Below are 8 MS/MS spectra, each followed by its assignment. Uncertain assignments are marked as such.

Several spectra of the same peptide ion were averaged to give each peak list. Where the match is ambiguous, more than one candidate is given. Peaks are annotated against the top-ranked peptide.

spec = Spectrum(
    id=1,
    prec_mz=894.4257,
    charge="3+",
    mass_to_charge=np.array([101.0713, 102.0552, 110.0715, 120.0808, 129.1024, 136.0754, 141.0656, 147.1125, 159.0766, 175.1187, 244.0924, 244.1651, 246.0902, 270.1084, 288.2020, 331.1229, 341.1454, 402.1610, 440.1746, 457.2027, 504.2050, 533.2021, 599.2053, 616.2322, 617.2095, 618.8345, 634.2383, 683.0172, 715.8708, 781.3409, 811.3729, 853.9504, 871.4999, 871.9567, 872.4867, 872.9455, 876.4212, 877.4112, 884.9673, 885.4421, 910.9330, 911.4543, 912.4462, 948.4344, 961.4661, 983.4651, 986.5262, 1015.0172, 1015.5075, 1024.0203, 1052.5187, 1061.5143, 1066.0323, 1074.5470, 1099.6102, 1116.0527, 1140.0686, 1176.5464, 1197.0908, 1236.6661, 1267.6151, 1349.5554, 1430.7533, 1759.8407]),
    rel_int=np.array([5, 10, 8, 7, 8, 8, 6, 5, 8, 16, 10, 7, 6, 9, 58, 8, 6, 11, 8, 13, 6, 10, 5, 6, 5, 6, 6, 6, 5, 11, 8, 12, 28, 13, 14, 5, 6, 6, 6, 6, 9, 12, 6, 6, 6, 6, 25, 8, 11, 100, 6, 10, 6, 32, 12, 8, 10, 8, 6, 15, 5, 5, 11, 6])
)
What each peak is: 175.1187 y1 +R, 288.2020 y2 +L, 871.4999 y7, 986.5262 y8 +N[+0.9840], 1099.6102 y9 +L, 1236.6661 y10 +H, 618.8345 y10^2, 1430.7533 y12 +GH, 715.8708 y12^2, 853.9504 y14^2 +YI, 911.4543 y15^2 +D, 1024.0203 y17^2 +PQ, 1074.5470 y18^2 +T, 159.0766 b2 +AS, 1015.0172 y17-H2O^2, 1015.5075 y17-NH3^2, 1066.0323 y18-NH3^2, 141.0656 b2-H2O, 270.1084 b3-H2O, 244.0924 int(QD), 341.1454 int(PQD), 504.2050 int(PQDY), 101.0713 Q immonium, 102.0552 E immonium, 110.0715 H immonium, 136.0754 Y immonium
ID: ASEN[+0.9840]MTPQDYIGHHLN[+0.9840]NLQLDLR
Conf.: 0.70
Next best: ASEN[+0.9840]MTPQDYIGHHLNN[+0.9840]LQLDLR, probability 0.30
These differ only in where the modification sits.
Organism: Escherichia coli

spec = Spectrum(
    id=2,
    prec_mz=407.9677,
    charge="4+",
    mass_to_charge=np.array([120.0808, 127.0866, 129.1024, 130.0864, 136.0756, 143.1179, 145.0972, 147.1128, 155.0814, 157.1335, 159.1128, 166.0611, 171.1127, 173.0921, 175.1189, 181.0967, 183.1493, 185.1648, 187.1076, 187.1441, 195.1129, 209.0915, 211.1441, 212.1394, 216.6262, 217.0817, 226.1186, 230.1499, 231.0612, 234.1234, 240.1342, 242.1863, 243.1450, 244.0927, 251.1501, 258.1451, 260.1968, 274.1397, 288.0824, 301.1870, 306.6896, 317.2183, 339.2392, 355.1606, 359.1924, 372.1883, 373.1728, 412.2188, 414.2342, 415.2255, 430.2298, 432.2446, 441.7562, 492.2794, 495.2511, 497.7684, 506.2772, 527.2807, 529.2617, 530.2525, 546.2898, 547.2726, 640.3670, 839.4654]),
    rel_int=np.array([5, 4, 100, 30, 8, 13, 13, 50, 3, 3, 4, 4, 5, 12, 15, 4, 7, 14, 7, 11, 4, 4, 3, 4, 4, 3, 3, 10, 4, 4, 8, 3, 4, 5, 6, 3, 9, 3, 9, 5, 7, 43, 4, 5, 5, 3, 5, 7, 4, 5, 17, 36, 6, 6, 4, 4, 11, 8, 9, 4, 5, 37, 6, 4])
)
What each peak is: 147.1128 y1 +K, 260.1968 y2 +L, 317.2183 y3 +G, 159.1128 y3^2, 432.2446 y4 +N[+0.9840], 216.6262 y4^2, 547.2726 y5 +N[+0.9840], 274.1397 y5^2, 495.2511 y9^2, 173.0921 b2 +AT, 301.1870 b3 +K, 430.2298 b4 +E, 527.2807 b5 +P, 640.3670 b6 +I, 441.7562 b8^2 +KN, 506.2772 b9^2 +E, 129.1024 y1-H2O, 130.0864 y1-NH3, 242.1863 y2-H2O, 414.2342 y4-H2O, 155.0814 b2-H2O, 412.2188 b4-H2O, 497.7684 b9-NH3^2, 145.0972 a2, 143.1179 int(GL-CO), 171.1127 int(GL), 183.1493 int(PI-CO), 211.1441 int(PI), 212.1394 int(TK-H2O), 230.1499 int(TK), 231.0612 int(N[+0.9840]N[+0.9840]), 240.1342 int(KE-H2O), 243.1450 int(KN), 244.0927 int(NE), 258.1451 int(KE), 288.0824 int(N[+0.9840]N[+0.9840]G), 339.2392 int(PIK), 359.1924 int(TKE), 372.1883 int(KNE)
ID: ATKEPIKNEAN[+0.9840]N[+0.9840]GLK
Conf.: 0.99
Next best: -
Calculated mass: 1627.8417 Da
Organism: Escherichia coli
Order not shown by the fragments: A1-T2, K7-N8

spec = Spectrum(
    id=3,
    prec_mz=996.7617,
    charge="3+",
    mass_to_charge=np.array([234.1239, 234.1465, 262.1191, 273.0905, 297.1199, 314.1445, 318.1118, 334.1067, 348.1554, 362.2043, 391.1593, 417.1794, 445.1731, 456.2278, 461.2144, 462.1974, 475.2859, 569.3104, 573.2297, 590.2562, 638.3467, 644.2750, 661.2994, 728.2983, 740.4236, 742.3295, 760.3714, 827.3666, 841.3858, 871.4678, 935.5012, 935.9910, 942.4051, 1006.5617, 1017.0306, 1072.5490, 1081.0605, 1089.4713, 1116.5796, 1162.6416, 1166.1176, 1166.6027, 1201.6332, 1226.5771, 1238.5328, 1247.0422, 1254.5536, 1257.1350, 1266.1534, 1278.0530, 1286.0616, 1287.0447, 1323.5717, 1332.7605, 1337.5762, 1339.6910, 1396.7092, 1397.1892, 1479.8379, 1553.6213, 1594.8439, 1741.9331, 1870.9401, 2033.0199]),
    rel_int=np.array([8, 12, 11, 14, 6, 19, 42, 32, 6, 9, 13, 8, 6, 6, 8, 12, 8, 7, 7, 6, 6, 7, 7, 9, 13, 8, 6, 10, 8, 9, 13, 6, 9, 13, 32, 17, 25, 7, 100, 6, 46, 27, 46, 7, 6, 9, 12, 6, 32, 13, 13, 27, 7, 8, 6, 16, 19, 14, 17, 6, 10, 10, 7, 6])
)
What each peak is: 728.2983 y5, 827.3666 y6 +V, 942.4051 y7 +D, 1089.4713 y8 +F, 1323.5717 y10 +SF, 318.1118 b3 +DAM, 417.1794 b4 +V, 1278.0530 y21-NH3^2, 1254.5536 b22-NH3^2
ID: DAMVPM[+15.9949]GGLLC[+57.0215]M[+15.9949]KDNSFFDVYTEC[+57.0215]R
Conf.: 0.85
Next best: -
Calculated mass: 2987.2632 Da
Order not shown by the fragments: D1-M3, P5-N15, S16-F17, Y21-R25

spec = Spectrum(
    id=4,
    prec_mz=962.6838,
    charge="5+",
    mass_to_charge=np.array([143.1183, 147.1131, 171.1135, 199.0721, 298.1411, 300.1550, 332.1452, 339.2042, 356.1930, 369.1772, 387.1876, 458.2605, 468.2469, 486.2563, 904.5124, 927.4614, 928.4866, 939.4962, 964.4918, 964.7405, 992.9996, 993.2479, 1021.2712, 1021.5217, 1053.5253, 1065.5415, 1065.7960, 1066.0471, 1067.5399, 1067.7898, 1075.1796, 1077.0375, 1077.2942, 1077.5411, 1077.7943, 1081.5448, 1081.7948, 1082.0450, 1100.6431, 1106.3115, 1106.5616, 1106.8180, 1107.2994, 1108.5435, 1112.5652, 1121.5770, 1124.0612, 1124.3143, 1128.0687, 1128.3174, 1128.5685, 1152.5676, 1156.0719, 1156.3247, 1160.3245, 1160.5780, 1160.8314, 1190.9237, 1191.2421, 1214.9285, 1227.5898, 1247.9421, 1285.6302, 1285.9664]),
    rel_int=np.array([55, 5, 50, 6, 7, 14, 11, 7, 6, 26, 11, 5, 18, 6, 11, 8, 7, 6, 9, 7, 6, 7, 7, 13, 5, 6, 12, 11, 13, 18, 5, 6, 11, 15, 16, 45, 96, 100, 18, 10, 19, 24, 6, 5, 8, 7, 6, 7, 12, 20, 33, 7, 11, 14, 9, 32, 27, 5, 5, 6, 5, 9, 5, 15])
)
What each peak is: 147.1131 y1 +K, 904.5124 y8, 1100.6431 y10 +PV, 1152.5676 y32^3, 1190.9237 y33^3 +D, 1285.9664 y36^3 +ITA, 171.1135 b2 +AV, 300.1550 b3 +E, 387.1876 b4 +S, 486.2563 b5 +V, 369.1772 b4-H2O, 468.2469 b5-H2O, 143.1183 a2, 458.2605 a5, 356.1930 int(GGQL), 1191.2421 y33^3 13C
ID: AVESVGGQLLITADHGN[+0.9840]AEQM[+15.9949]RDPATGQAHTAHTNLPVPLIYVGDK
Conf.: 0.35
Next best: AVESVGGQLLITADHGNAEQM[+15.9949]RDPATGQAHTAHTN[+0.9840]LPVPLIYVGDK, probability 0.25
These differ only in where the modification sits.

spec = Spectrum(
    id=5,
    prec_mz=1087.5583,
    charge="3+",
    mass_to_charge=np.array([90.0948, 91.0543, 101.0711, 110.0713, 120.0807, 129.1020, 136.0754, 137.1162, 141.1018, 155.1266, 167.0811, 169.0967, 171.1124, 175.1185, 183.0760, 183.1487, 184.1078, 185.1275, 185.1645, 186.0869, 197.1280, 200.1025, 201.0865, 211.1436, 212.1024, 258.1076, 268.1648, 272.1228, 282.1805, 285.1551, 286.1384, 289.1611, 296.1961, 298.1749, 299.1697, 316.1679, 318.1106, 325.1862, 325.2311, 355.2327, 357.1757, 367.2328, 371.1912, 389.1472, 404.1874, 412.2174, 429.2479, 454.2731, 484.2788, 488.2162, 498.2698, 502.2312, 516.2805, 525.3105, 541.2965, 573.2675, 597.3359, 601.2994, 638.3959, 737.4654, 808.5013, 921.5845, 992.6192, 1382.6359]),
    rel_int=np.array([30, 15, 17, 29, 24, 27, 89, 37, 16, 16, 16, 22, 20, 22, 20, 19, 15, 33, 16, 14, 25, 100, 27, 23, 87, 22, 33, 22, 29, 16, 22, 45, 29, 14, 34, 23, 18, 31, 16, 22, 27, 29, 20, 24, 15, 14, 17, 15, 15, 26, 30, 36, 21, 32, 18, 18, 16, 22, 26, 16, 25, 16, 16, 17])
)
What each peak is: none
ID: unassigned

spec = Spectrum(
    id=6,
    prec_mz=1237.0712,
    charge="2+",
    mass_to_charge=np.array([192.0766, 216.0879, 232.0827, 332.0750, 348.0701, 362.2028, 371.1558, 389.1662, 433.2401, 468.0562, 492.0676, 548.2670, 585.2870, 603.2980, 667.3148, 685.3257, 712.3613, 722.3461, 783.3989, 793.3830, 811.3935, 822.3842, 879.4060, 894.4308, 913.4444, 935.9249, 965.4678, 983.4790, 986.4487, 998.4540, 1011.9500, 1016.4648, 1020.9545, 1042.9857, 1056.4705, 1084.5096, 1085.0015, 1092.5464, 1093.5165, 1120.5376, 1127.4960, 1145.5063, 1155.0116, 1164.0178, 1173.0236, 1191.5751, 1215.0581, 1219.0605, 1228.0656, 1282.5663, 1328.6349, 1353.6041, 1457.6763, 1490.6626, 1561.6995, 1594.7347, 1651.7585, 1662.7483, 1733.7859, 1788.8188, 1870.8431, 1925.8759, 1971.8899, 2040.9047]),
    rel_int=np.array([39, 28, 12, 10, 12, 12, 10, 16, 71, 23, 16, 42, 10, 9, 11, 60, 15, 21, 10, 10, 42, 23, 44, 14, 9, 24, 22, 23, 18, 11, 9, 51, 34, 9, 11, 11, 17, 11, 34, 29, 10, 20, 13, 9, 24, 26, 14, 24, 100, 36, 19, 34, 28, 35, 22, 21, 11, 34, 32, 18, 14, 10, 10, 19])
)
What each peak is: 362.2028 y4, 433.2401 y5 +A, 548.2670 y6 +D, 685.3257 y7 +H, 822.3842 y8 +H, 879.4060 y9 +G, 1016.4648 y10 +H, 1145.5063 y11 +E, 1282.5663 y12 +H, 1353.6041 y13 +A, 1490.6626 y14 +H, 1561.6995 y15 +A, 1662.7483 y16 +T, 1733.7859 y17 +A, 1870.8431 y18 +H, 935.9249 y18^2, 1971.8899 y19 +T, 986.4487 y19^2, 1042.9857 y20^2 +L, 1093.5165 y21^2 +T, 389.1662 b4, 603.2980 b6 +LT, 811.3935 b8 +HA, 983.4790 b10 +TA, 1120.5376 b11 +H, 1191.5751 b12 +A, 1328.6349 b13 +H, 1457.6763 b14 +E, 1594.7347 b15 +H, 1651.7585 b16 +G, 1788.8188 b17 +H, 1925.8759 b18 +H, 2040.9047 b19 +D, 1020.9545 b19^2, 1056.4705 b20^2 +A, 1164.0178 b23^2 +GGT, 667.3148 y7-H2O, 998.4540 y10-H2O, 1127.4960 y11-H2O, 1084.5096 y21-H2O^2, 371.1558 b4-H2O, 585.2870 b6-H2O, 722.3461 b7-H2O, 793.3830 b8-H2O, 894.4308 b9-H2O, 965.4678 b10-H2O, 1011.9500 b19-H2O^2, 1155.0116 b23-H2O^2, 783.3989 a8, 1092.5464 a11, 1228.0656 precursor-H2O^2, 1085.0015 y21-H2O^2 13C
ID: ATDTLTHATAHAHEHGHHDAGGTK
Conf.: 0.99
Next best: -
Calculated mass: 2472.1279 Da
Organism: Escherichia coli
Order not shown by the fragments: A1-D3, G21-T23

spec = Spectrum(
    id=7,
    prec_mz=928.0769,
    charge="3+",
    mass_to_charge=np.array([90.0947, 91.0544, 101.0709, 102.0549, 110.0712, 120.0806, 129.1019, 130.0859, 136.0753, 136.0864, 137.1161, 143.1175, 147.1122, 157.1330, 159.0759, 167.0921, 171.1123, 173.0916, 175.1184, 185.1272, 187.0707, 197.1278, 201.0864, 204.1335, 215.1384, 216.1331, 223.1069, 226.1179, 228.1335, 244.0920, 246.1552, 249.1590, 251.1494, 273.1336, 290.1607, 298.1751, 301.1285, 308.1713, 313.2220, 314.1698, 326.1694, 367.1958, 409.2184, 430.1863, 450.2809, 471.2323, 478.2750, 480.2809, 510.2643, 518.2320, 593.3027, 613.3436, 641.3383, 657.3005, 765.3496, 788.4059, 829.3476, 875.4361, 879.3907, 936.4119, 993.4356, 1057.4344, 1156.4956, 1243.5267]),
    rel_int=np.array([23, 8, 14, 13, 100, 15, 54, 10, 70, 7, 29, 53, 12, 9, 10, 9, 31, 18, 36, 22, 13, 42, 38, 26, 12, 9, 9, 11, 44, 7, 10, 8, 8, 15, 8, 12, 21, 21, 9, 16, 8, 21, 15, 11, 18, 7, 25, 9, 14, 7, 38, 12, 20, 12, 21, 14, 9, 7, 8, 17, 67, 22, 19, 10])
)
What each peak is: 175.1184 y1 +R, 246.1552 y2 +A, 409.2184 y3 +Y, 510.2643 y4 +T, 657.3005 y5 +M[+15.9949], 829.3476 y7 +GD, 1057.4344 y10 +GGN, 171.1123 b2 +AV, 228.1335 b3 +G, 478.2750 b5 +LH, 641.3383 b6 +Y, 788.4059 b7 +F, 875.4361 b8 +S, 593.3027 y5-CH4SO, 765.3496 y7-CH4SO, 879.3907 y8-CH4SO, 936.4119 y9-CH4SO, 993.4356 y10-CH4SO, 1156.4956 y11-CH4SO, 1243.5267 y12-CH4SO, 143.1175 a2, 450.2809 a5, 613.3436 a6, 308.1713 int(GLH), 471.2323 int(GLHY), 102.0549 E immonium, 110.0712 H immonium, 120.0806 F immonium, 136.0753 Y immonium
ID: AVGLHYFSKGN[+0.9840]GENSYGGNGDM[+15.9949]TYAR
Conf.: 0.75
Next best: AVGLHYFSKGNGEN[+0.9840]SYGGNGDM[+15.9949]TYAR, probability 0.20
These differ only in where the modification sits.
Organism: Escherichia coli

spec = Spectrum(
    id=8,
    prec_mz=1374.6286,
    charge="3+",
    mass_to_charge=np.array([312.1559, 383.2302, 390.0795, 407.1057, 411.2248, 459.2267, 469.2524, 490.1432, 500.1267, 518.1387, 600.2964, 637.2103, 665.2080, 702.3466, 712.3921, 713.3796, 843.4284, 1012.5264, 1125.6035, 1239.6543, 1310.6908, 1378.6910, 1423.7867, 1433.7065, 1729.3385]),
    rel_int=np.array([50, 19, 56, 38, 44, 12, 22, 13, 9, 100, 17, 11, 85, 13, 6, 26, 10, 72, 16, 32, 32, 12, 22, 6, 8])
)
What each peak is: 469.2524 y4, 600.2964 y5 +M, 713.3796 y6 +L, 1012.5264 y9 +GLE, 1125.6035 y10 +I, 1239.6543 y11 +N, 1310.6908 y12 +A, 1423.7867 y13 +L, 712.3921 y13^2, 1729.3385 y33^2, 390.0795 b3 +C[+39.9949]MD, 518.1387 b4 +Q, 665.2080 b5 +F, 1433.7065 y28-H2O^2, 500.1267 b4-H2O, 490.1432 a4, 637.2103 a5, 312.1559 int(PVD), 411.2248 int(PVDV), 459.2267 int(FPVD), 702.3466 int(PVDVYQ)
ID: C[+39.9949]MDQFPVDVYQGGAGTSVNMNTN[+0.9840]EVLANIGLELMGHQK
Conf.: 0.30
Next best: C[+39.9949]MDQFPVDVYQGGAGTSVN[+0.9840]MNTNEVLANIGLELMGHQK, probability 0.30; C[+39.9949]MDQFPVDVYQGGAGTSVNMN[+0.9840]TNEVLANIGLELMGHQK, probability 0.30
These differ only in where the modification sits.
Organism: Escherichia coli

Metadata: Source organism: Escherichia coli. The experiment used HCD for fragmentation.